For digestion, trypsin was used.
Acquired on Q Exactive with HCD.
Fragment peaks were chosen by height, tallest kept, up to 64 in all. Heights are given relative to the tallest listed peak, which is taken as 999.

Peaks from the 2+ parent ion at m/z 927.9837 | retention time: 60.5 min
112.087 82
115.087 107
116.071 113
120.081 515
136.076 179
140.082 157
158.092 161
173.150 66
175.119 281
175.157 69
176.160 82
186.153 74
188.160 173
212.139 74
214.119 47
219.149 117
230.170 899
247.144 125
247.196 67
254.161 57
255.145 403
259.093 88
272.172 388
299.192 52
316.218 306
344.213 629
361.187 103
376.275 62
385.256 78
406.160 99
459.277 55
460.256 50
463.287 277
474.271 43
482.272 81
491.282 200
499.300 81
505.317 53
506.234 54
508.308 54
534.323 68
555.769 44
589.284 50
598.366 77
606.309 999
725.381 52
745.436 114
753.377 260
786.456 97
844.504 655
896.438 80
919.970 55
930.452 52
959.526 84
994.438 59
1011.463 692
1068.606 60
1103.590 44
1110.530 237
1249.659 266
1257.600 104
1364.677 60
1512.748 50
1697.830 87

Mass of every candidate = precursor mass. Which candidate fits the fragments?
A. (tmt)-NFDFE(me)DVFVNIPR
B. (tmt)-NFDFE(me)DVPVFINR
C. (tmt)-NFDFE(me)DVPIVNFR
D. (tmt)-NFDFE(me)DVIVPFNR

A, sequence (tmt)-NFDFE(me)DVFVNIPR.

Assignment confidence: 0.90
Labelled peaks: y1 175.12 | y2 272.17 | y3 385.26 | y4 499.30 | y5 598.37 | y6 745.44 | y7 844.50 | y8 959.53 | y10 1249.66 | y11 1364.68 | b1 344.21 | b2 491.28 | b3 606.31 | b4 753.38 | b5 896.44 | b6 1011.46 | b7 1110.53 | b8 1257.60 | y1-NH3 158.09 | y2-H2O 254.16 | y2-NH3 255.15 | y4-NH3 482.27 | b3-NH3 589.28 | b6-NH3 994.44 | a1 316.22 | a2 463.29 | a4 725.38 | int VN 214.12 | int VF-CO 219.15 | int VF 247.14 | int E(me)D 259.09 | int FVN 361.19 | int DFE(me) 406.16 | int VFVN 460.26 | int FVNI 474.27 | immonium R-NH3 112.09 | immonium F 120.08 | tag ion 230.17